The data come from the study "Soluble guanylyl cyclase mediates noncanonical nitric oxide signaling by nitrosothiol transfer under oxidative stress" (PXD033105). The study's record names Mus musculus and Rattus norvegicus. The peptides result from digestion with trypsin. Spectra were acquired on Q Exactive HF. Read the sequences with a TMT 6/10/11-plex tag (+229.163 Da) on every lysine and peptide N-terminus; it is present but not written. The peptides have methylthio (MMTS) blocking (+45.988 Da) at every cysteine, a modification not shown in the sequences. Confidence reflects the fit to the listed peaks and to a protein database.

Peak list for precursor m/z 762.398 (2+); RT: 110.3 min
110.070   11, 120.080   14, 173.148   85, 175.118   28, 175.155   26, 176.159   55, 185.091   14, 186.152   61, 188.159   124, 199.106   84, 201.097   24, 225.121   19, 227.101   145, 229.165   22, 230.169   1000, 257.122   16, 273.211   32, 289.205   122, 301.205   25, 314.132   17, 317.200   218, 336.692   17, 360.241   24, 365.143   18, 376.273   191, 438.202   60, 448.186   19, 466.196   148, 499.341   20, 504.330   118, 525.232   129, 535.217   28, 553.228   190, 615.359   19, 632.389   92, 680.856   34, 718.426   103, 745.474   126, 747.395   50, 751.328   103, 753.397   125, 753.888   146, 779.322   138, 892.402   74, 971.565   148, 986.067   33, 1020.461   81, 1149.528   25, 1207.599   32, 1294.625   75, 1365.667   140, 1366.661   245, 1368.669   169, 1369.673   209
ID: SCSPELQQK
Certainty: very high
Modifications: only the fixed ones
Chemical formula: C58[13C]8H112N14[15N]2O20S2
Share of listed intensity explained: 68%
Cleavages seen: 7 of 8
Explained peaks: 376.273 [y1], 504.330 [y2], 632.389 [y3], 745.474 [y4], 971.565 [y6], 1207.599 [y8], 317.200 [b1], 466.196 [b2], 553.228 [b3], 779.322 [b5], 892.402 [b6], 1020.461 [b7], 615.359 [y3-NH3], 448.186 [b2-H2O], 535.217 [b3-H2O], 289.205 [a1], 438.202 [a2], 525.232 [a3], 751.328 [a5], 753.397 [p-H2O++], 753.888 [p-NH3++], 185.091 [int SP], 199.106 [int PE-CO], 227.101 [int PE], 257.122 [int QQ], 314.132 [int SPE], 230.169 [whole tag]